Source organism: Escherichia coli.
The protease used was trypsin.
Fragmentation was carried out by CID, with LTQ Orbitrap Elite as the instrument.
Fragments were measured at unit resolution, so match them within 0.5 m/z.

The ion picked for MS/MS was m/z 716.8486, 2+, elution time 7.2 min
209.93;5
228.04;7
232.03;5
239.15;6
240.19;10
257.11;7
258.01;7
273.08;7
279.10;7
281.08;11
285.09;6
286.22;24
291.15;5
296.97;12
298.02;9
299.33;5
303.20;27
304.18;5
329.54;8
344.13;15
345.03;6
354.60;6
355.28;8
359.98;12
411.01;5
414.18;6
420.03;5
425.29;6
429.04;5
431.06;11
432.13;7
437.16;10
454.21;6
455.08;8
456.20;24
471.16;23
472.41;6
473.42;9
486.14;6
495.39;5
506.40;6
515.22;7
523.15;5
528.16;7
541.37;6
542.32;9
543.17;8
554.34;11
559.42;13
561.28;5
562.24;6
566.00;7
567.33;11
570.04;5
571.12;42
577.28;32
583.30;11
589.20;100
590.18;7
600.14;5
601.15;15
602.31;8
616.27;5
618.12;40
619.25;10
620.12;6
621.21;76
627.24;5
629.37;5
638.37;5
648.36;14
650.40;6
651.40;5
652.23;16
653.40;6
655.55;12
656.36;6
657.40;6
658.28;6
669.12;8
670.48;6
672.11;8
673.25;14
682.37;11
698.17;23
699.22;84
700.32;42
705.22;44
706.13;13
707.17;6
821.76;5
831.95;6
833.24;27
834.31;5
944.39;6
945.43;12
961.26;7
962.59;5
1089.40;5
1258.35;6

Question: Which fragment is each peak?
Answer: b3 273.08, y2-18 285.09, y2-17 286.22, y2 303.20, b4 344.13, y3-18 414.18, b5-18 454.21, b5-17 455.08, y4 561.28, b6-17 583.30, b6 600.14, y5 648.36, y12^2 673.25, y6 705.22, y6 M+1 706.13, y7 833.24, y7 M+1 834.31, y8-17 944.39, y9 1089.40

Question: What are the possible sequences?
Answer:
- SANAQQKGSEEQR: almost certain, 99%